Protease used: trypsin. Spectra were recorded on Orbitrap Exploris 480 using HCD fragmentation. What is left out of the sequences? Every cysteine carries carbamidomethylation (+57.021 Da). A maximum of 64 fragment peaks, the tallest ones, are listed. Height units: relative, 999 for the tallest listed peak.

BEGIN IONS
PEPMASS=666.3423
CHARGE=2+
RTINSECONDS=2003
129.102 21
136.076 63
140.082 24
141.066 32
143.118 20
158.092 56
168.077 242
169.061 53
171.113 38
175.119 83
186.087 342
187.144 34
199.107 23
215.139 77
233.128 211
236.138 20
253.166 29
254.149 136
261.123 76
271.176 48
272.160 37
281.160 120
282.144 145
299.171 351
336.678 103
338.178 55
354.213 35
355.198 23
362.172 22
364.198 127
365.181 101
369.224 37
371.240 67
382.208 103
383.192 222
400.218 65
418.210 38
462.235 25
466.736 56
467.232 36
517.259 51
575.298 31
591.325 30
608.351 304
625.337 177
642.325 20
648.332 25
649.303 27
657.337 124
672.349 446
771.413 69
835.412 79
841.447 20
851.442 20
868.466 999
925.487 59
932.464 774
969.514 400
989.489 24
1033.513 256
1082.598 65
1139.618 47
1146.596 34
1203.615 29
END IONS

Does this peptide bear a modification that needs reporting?
Yes. Modification entry: oxidation on M9.

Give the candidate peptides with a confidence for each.
  QGITPYPGM[Oxidation]PVR | 99%

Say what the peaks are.
136.076	Y immonium
143.118	internal GI-28
158.092	a2
168.077	b2-18
169.061	b2-17
171.113	internal GI
175.119	y1
186.087	b2
187.144	internal IT-28
199.107	internal TP
215.139	internal IT
233.128	internal PY-28
254.149	internal GIT-18
261.123	internal PY
271.176	a3
272.160	internal GIT
281.160	b3-18
282.144	b3-17
299.171	b3
336.678	y6^2+
354.213	y3-17
362.172	internal TPY
371.240	y3
382.208	b4-18
383.192	b4-17
400.218	b4
418.210	y7^2+
466.736	y8^2+
517.259	y9^2+
575.298	y5
608.351	y6-64
642.325	b6-18
657.337	precursor-18^2+
672.349	y6
771.413	y7-64
835.412	y7
868.466	y8-64
932.464	y8
969.514	y9-64
1033.513	y9
1082.598	y10-64
1139.618	y11-64
1146.596	y10
1203.615	y11

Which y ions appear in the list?
y1, y3, y5, y6, y7, y8, y9, y10 and y11.

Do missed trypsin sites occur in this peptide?
Missed cleavages: none.

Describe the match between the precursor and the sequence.
The calculated m/z equals 666.3425; accordingly, the error equals -0.2 ppm.

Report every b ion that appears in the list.
b2, b3 and b4.